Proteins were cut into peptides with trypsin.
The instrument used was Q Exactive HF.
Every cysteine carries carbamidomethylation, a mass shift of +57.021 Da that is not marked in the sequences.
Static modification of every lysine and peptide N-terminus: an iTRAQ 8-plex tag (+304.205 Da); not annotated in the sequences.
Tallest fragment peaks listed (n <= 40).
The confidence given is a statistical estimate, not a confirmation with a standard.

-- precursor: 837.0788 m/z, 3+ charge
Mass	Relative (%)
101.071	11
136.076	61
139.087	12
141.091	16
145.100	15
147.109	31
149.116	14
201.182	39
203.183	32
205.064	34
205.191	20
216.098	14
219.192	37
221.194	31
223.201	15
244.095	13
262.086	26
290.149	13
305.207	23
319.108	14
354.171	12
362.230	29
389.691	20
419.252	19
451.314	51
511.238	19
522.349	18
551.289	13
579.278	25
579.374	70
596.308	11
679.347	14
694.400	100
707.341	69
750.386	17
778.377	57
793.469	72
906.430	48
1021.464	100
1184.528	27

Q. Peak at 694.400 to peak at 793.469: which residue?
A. The step is 99.069; valine (V) has residue mass 99.068 and matches it.

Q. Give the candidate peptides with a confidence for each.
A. GGCQAQDYTGGM[Oxidation]GIVN[Deamidated]GAK, 0.99

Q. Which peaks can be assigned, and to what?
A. 101.071 (immonium Q) | 136.076 (immonium Y) | 205.064 (int GM[Oxidation]) | 216.098 (int TGG) | 262.086 (int GGM[Oxidation]) | 319.108 (int GGM[Oxidation]G) | 362.230 (b1) | 419.252 (b2) | 451.314 (y1) | 522.349 (y2) | 551.289 (a3) | 579.278 (b3) | 579.374 (y3) | 679.347 (a4) | 694.400 (y4) | 707.341 (b4) | 750.386 (a5) | 778.377 (b5) | 793.469 (y5) | 906.430 (b6) | 1021.464 (b7) | 1184.528 (b8)

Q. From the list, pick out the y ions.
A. y1, y2, y3, y4 and y5.

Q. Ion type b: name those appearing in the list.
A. b1, b2, b3, b4, b5, b6, b7 and b8.

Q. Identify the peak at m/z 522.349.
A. The m/z 522.349 peak is y2, meaning the last 2 residues (AK), charge 1+.